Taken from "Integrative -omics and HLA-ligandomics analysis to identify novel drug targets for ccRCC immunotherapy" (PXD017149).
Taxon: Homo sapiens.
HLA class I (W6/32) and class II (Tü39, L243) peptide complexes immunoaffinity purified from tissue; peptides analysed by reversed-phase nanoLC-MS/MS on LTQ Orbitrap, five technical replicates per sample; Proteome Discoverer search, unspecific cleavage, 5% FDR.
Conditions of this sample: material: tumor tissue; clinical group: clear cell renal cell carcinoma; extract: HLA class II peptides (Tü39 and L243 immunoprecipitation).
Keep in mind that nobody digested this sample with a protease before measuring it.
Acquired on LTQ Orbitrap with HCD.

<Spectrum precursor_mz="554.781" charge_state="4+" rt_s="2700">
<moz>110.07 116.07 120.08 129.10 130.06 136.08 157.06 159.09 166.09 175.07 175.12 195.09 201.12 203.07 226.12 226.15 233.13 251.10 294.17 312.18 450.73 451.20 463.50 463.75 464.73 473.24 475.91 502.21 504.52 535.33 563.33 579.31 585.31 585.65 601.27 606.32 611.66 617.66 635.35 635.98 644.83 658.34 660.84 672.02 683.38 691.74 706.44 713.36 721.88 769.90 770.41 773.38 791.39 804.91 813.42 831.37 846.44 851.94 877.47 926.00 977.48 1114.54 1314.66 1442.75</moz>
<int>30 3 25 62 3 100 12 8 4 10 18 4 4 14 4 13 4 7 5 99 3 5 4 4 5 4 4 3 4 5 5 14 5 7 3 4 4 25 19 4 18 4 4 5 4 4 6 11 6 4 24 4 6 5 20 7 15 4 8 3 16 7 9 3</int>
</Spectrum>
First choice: SDYPKSLHMYANRLLDHR
Probability correct: 99%
Monoisotopic mass: 2215.0957 Da | Explained intensity: 59% | Precursor neutral mass: 2215.095 Da | Order not fixed by the main ion series: S1-D2, Y10-D16
Assignments: Y immonium at 136.08, y2 at 312.18, H immonium at 110.07, y15^3 at 617.66, y13^2 at 813.42, y10^2 at 644.83, y1 at 175.12, y9^2 at 579.31, b2 at 203.07, internal PK at 226.15, y11^2 at 713.36, a2 at 175.07, y14^2 at 877.47, y14^3+i at 585.65, b7 at 791.39, y14^3 at 585.31, b8^2 at 464.73, y13-NH3^2 at 804.91, y16^3 at 672.02, internal PKSLH at 563.33, y2-H2O at 294.17, y11^3 at 475.91, b7-H2O at 773.38, internal SL at 201.12, y15^4+i at 463.75, y15^4 at 463.50, y12^2 at 769.90, y15^2 at 926.00